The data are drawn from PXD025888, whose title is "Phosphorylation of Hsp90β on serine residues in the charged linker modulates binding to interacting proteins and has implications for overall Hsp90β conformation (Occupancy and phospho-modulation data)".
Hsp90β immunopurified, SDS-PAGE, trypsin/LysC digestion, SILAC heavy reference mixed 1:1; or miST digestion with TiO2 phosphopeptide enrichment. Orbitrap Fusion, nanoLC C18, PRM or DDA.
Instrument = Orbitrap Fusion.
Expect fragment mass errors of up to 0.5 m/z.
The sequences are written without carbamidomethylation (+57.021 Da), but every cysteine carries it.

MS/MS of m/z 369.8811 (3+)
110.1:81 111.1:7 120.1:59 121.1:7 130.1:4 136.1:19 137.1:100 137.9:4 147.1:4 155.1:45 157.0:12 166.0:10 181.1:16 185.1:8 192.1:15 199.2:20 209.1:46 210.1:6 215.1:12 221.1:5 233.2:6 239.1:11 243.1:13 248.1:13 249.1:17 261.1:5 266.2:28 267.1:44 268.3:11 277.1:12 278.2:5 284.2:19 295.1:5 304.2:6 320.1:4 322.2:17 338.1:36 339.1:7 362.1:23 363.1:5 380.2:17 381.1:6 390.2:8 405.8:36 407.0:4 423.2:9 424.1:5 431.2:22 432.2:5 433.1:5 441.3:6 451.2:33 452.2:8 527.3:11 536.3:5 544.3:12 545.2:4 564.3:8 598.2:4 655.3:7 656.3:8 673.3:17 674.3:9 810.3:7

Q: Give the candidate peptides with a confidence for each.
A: LLAHEIFEK(+8.01) (0.99)

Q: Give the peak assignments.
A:
155.1 y(1)
284.2 y(2)
431.2 y(3)
544.3 y(4)
673.3 y(5)
810.3 y(6)
405.8 y(6)(2+)
441.3 y(7)(2+)
564.3 b(5)
137.1 y(1)-H2O
266.2 y(2)-H2O
527.3 y(4)-NH3
199.2 a(2)
209.1 b(2)-H2O or b(4)-H2O(2+)
110.1 imm(H)
120.1 imm(F)
432.2 y(3)+i
545.2 y(4)+i
674.3 y(5)+i

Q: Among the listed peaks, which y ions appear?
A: y1, y2, y3, y4, y5, y6 and y7.

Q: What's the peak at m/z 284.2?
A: It is y(2) at m/z 284.2: the last 2 residues (EK), charge 1+.